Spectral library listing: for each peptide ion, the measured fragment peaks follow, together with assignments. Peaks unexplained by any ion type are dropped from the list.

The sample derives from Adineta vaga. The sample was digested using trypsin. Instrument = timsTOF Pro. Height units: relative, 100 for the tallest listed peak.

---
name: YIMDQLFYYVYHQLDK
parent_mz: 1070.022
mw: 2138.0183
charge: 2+
x: [244.093,249.161,262.142,277.155,375.223,503.282,523.221,563.265,623.290,640.342,651.281,736.377,764.365,803.402,866.425,902.482,911.435,930.950,931.943,988.489,1065.540,1066.548,1375.672]
int: [8.9,23.5,10.9,17.1,18.6,30.3,12.5,7.4,8.1,80.2,57.9,8.5,52.7,100.0,46.6,20.9,10.5,7.5,34.8,7.4,36.0,39.5,29.8]
label: ["internal DQ","a2","y2","b2","y3","y4","b4","internal YVYH","a5","y5","b5","y11-NH3++","b6","y6","y13++","y7","b7","b14-NH3++","y14++","y15++","y8","y8 13C","y10"]
Assignment confidence: almost certain, 99%

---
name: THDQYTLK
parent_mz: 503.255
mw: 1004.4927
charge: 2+
x: [239.113,260.197,336.129,361.248,373.661,452.730,482.198,494.252,494.748,524.311,544.213,617.272,627.252,635.342,645.263,652.362,728.301,746.308,749.385,767.391,859.397]
int: [15.2,8.9,10.8,8.5,9.2,48.9,43.7,11.9,12.8,13.5,24.4,7.5,17.0,17.5,59.0,18.9,16.1,20.0,15.3,100.0,6.7]
label: ["b2","y2","b3-H2O","y3","b6++","y7++","b4","parent-H2O++","parent-NH3++","y4","internal HDQY","a5","b5-H2O","y5-NH3","b5","y5","b6-H2O","b6","y6-H2O","y6","b7"]
Assignment confidence: almost certain, 99%

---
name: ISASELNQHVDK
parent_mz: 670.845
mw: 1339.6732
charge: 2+
x: [254.146,262.140,361.209,470.228,479.240,488.242,498.267,526.762,535.271,570.785,601.325,605.299,605.797,608.313,609.303,614.300,626.329,715.354,740.373,853.461,964.487,982.494,1051.504,1069.527,1140.564,1227.594]
int: [12.7,30.0,38.8,37.8,12.6,16.4,56.8,17.3,47.0,32.3,9.1,14.1,20.7,19.8,29.8,99.8,27.7,9.8,100.0,76.2,10.3,41.7,12.5,71.3,44.7,41.0]
label: ["b3-H2O","y2","y3","b5-H2O","internal NQHV","b5","y4","y9-NH3++","y9++","y10++","b6","y11-H2O++","y11-NH3++","y5-H2O","y5-NH3","y11++","y5","b7","y6","y7","y8-H2O","y8","y9-H2O","y9","y10","y11"]
Assignment confidence: almost certain, 99%